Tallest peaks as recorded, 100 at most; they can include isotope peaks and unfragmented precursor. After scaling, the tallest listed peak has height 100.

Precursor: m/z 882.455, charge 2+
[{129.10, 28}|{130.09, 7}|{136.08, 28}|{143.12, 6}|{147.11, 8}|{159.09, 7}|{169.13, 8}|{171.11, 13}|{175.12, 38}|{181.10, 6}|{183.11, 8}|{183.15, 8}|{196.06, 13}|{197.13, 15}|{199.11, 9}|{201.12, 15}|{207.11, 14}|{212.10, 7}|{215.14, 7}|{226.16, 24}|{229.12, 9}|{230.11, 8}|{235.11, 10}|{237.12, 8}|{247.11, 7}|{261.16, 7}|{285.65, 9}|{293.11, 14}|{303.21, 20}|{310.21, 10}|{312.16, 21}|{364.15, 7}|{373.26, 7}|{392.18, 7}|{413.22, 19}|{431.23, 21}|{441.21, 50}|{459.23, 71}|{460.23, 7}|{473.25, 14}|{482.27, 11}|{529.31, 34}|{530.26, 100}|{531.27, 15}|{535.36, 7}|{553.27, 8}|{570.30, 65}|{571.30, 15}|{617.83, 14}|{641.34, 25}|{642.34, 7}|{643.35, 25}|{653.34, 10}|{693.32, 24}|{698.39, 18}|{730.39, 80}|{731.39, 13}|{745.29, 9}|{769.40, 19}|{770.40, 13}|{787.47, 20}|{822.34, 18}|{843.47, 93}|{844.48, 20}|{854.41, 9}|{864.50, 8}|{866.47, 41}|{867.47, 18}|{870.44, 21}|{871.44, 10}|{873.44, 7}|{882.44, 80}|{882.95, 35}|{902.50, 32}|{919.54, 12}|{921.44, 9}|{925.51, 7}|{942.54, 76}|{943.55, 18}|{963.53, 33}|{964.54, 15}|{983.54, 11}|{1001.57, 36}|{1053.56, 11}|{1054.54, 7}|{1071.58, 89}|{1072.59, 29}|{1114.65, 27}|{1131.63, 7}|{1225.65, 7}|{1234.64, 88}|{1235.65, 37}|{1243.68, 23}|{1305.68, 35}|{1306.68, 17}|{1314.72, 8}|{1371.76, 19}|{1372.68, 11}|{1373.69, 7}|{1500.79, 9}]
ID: [Glu->pyro-Glu]-EISFAYEVLSNPEKR (prob. 0.75); alternatively another sequence or form (prob. 0.25)
Peak assignments:
175.12	y1
303.21	y2
529.31	y4
643.35	y5
730.39	y6
843.47	y7
942.54	y8
1071.58	y9
1234.64	y10
617.83	y10^2+
1305.68	y11
653.34	y11^2+
312.16	b3
459.23	b4
530.26	b5
693.32	b6
921.44	b8
925.51	y8-NH3
1053.56	y9-H2O
207.11	b2-H2O
441.21	b4-H2O
197.13	a2
431.23	a4
873.44	p-H2O^2+
183.11	internal-IS-H2O
201.12	internal-IS
212.10	internal-NP
229.12	internal-EV
235.11	internal-SF
293.11	internal-YE
364.15	internal-AYE
392.18	internal-YEV
136.08	immonium Y
460.23	b4 iso1
531.27	b5 iso1
731.39	y6 iso1
943.55	y8 iso1
1072.59	y9 iso1
1235.65	y10 iso1

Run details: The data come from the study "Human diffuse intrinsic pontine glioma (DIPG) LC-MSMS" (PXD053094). The sample comes from Homo sapiens. Recorded for this sample: material: anti-Flag immunoprecipitate from whole-cell lysate; extract: Flag affinity pull-down, SDS-PAGE gel bands. The digest was prepared with trypsin. MS2 spectra: HCD, acquired on Q Exactive HF.